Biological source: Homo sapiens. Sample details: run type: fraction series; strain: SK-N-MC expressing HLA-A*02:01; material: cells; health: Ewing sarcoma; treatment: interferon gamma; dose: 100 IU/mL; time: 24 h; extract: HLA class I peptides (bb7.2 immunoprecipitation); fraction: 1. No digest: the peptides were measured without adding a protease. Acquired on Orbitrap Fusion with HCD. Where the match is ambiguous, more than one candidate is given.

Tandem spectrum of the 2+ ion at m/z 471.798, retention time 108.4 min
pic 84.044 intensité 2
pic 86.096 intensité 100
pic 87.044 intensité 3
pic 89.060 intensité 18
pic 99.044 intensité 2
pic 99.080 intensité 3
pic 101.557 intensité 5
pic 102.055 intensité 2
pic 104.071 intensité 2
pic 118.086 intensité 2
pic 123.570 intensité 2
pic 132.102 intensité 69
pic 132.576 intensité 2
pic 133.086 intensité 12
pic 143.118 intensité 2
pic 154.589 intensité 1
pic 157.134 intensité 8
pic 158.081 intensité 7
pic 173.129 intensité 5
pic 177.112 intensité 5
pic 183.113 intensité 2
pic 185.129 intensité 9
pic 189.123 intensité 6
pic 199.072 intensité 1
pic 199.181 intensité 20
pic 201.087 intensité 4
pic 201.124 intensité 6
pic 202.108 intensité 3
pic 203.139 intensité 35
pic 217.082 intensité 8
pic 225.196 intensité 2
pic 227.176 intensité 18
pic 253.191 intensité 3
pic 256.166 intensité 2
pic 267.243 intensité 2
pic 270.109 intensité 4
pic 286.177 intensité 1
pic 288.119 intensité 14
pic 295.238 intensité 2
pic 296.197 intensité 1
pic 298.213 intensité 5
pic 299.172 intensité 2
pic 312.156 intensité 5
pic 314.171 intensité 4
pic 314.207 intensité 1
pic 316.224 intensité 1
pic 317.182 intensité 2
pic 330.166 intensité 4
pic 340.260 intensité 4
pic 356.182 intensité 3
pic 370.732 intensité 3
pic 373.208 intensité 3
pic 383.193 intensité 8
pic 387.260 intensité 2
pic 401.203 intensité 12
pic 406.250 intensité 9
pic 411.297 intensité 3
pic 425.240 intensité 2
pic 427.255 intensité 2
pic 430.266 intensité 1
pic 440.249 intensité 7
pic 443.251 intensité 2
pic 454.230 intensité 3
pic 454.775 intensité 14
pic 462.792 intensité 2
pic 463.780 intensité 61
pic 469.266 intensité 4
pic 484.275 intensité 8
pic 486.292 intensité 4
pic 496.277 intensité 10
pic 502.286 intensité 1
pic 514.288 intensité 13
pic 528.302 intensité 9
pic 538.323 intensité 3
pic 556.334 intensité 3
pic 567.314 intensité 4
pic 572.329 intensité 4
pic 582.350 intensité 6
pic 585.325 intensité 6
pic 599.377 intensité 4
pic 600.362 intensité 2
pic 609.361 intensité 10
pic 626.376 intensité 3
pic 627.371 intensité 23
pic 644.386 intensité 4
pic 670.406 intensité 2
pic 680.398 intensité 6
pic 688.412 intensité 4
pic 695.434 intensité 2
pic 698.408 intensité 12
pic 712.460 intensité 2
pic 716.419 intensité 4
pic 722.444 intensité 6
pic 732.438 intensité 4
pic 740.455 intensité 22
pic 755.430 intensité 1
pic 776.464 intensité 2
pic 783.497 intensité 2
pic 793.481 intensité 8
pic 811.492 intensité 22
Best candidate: ESILLAIAL
Estimated confidence: likely, 75%
Other contenders: LLLSEALAL (unlikely, 15%)
Measured neutral mass: 941.581 Da
Ion assignments for the leading candidate: 132.102 [y1], 203.139 [y2], 316.224 [y3], 387.260 [y4], 217.082 [b2], 330.166 [b3], 443.251 [b4], 556.334 [b5], 627.371 [b6], 740.455 [b7], 811.492 [b8], 185.129 [y2-H2O], 298.213 [y3-H2O], 199.072 [b2-H2O], 312.156 [b3-H2O], 425.240 [b4-H2O], 538.323 [b5-H2O], 609.361 [b6-H2O], 722.444 [b7-H2O], 793.481 [b8-H2O], 102.055 [a1], 599.377 [a6], 712.460 [a7], 783.497 [a8], 462.792 [parent-H2O²⁺], 173.129 [internal SI-CO], 183.113 [internal SI-H2O], 199.181 [internal IL-CO], 201.124 [internal SI], 227.176 [internal IL], 256.166 [internal AIA], 296.197 [internal SIL-H2O], 314.207 [internal SIL], 340.260 [internal ILL], 411.297 [internal ILLA], 84.044 [Imm-E-H2O], 86.096 [Imm-L/I]